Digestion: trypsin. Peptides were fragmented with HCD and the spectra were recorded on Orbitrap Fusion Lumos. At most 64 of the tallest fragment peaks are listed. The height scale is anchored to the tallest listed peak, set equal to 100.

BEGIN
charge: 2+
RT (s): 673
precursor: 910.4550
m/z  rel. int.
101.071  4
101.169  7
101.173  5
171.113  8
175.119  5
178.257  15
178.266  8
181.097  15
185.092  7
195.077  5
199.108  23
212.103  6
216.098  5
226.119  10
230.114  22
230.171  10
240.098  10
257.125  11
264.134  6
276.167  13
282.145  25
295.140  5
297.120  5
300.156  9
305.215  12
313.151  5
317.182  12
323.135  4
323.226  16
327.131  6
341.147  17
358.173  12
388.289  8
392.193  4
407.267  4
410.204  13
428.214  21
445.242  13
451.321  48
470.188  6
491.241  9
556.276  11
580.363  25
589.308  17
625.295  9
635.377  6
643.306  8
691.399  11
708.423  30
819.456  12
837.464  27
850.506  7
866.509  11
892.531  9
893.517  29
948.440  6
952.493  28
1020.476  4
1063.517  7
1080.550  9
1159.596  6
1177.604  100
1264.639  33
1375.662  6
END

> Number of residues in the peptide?
Residue count: 13.

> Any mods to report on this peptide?
Yes. To report: a TMTpro tag on K13.

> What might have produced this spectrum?
PTTQQSPQDEQEK(+304.21) (very high, 99%)

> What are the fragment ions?
mz,ion
1177.604,y_7
451.321,y_1
1264.639,y_8
708.423,y_3
952.493,y_5
837.464,y_4
282.145,b_3-H2O
580.363,y_2
199.108,b_2
230.114,int(TQ)
428.214,b_4
341.147,int(PQD)
589.308,y_7(2+)
181.097,b_2-H2O
410.204,b_4-H2O
305.215,intact tag
358.173,int(TQQ)
819.456,y_4-H2O
556.276,b_5
691.399,y_3-NH3
257.125,int(QQ)
226.119,int(PQ)
300.156,b_3
625.295,b_6-H2O
1080.550,y_6
643.306,b_6
171.113,a_2
185.092,int(SP)
1063.517,y_6-NH3
212.103,int(TQ-H2O)
470.188,int(PQDE)
1159.596,y_7-H2O
1375.662,y_9-NH3
295.140,int(QSP-H2O)
313.151,int(QSP)
216.098,int(QS)
101.071,imm Q

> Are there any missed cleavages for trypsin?
No site was missed.